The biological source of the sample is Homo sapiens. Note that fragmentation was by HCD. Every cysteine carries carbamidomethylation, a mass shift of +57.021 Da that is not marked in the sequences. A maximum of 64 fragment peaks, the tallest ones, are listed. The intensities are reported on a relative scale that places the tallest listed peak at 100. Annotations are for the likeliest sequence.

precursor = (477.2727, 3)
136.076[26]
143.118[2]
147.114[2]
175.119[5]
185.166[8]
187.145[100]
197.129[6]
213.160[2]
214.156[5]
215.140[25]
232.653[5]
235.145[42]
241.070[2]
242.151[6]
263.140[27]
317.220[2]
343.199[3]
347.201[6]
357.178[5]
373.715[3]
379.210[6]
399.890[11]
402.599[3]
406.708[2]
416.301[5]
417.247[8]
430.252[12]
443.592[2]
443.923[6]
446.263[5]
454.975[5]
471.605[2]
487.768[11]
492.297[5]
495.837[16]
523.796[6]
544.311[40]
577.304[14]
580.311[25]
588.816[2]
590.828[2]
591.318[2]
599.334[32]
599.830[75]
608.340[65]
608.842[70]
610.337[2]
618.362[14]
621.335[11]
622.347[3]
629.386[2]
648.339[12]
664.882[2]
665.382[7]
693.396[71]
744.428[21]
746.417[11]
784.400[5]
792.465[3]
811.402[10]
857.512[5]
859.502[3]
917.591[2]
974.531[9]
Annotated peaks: 187.145 (a2) | 599.830 (y10-NH3++) | 608.842 (y10++ isotope) | 608.340 (y10++) | 544.311 (y9++) | 599.334 (y10-H2O++) | 215.140 (b2) | 618.362 (y5) | 430.252 (y7++) | 746.417 (y6) | 487.768 (y8++) | 974.531 (y8) | 242.151 (int(LQ)) | 197.129 (b2-H2O) | 416.301 (y3) | 175.119 (y1) | 357.178 (int(QLD)) | 214.156 (int(LQ-CO)) | 343.199 (b3) | 373.715 (y6++) | 859.502 (y7) | 664.882 (y11++) | 443.592 (y11+++)
Putative IDs:
1. TLQLDIQSDKIR - high
Theoretical neutral mass: 1428.7936 Da | Explained intensity: 56% | Protein: Ubiquitin carboxyl-terminal hydrolase 10 (USP10, Q14694) | Residues: 630-641 | Taxon: Homo sapiens